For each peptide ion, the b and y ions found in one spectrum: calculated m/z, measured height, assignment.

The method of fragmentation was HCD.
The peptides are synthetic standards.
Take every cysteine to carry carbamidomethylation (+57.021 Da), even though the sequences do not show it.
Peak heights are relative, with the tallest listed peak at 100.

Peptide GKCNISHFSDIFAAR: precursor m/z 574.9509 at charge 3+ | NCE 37
175.1190 26 y1
186.1237 33 b2
246.1561 6 y2
317.1932 15 y3
346.1544 10 b3
399.1898 11 b7 2+
460.1973 3 b4
464.2616 42 y4
472.7240 1 b8 2+
516.2400 1 b9 2+
532.2696 17 y9 2+
573.2814 4 b5
573.7535 9 b10 2+
575.7856 11 y10 2+
577.3456 69 y5
632.3276 5 y11 2+
660.3134 8 b6
689.3491 4 y12 2+
692.3726 30 y6
769.3644 22 y13 2+
779.4046 100 y7
797.3723 14 b7
926.4730 88 y8
1063.5320 22 y9
1146.4996 1 b10
1150.5640 34 y10
1263.6481 4 y11

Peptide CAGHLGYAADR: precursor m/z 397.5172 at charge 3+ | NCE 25
175.1190 48 y1
213.5813 4 b4 2+
216.6137 7 y4 2+
290.1459 10 y2
298.6341 37 b6 2+
361.1830 73 y3
380.1658 5 b7 2+
426.1554 42 b4
432.2201 80 y4
451.7276 11 y8 2+
480.2383 39 y9 2+
515.7569 42 y10 2+
595.2834 35 y5
596.2609 30 b6
652.3049 100 y6
759.3243 7 b7
765.3890 25 y7

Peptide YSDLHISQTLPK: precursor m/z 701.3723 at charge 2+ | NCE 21
147.1128 2 y1
244.1656 100 y2
251.1026 3 b2
357.2496 8 y3
366.1296 17 b3
458.2973 5 y4
462.2691 19 y8 2+
479.2137 11 b4
518.8111 33 y9 2+
576.3246 23 y10 2+
579.7931 2 b10 2+
586.3559 5 y5
616.2725 31 b5
619.8406 16 y11 2+
628.3195 2 b11 2+
673.3879 51 y6
729.3566 40 b6
786.4720 36 y7
816.3887 5 b7
923.5309 35 y8
1036.6150 5 y9
1045.4949 9 b9
1151.6418 4 y10
1158.5790 55 b10

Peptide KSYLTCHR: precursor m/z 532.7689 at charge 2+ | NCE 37
175.1190 41 y1
216.1343 6 b2
312.1779 10 y2
468.7214 3 y7 2+
472.2085 11 y3
573.2562 50 y4
686.3403 41 y5
849.4036 55 y6
936.4356 100 y7